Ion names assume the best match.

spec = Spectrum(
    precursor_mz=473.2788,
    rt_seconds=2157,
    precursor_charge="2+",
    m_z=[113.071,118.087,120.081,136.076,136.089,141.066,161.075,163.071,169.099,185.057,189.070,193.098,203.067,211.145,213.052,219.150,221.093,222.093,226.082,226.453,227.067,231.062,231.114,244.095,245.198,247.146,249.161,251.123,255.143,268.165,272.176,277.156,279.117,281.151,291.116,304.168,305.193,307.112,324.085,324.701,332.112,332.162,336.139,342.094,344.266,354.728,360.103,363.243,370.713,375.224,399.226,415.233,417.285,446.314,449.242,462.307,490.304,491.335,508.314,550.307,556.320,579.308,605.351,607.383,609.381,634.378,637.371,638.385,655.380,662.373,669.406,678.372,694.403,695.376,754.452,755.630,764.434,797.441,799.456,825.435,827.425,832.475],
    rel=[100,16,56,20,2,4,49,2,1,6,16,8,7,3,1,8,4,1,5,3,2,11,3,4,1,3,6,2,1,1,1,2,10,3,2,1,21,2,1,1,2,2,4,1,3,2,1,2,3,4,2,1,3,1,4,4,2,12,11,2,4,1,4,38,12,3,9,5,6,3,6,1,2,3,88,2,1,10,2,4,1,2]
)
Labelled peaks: 272.176 [y2+] | 556.320 [y5+] | 669.406 [y6+] | 832.475 [y7+] | 277.156 [b2+] | 255.143 [y2-NH3+] | 249.161 [a2+] | 136.076 [Imm-Y]
Candidates:
1. LYIGNIPR [90%]
PTMs: none
Elemental formula: C44H72N12O11
Bond coverage: 4 of 7
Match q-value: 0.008
Measured neutral mass: 944.543 Da

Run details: The digesting enzyme was trypsin. The fragmentation method was HCD.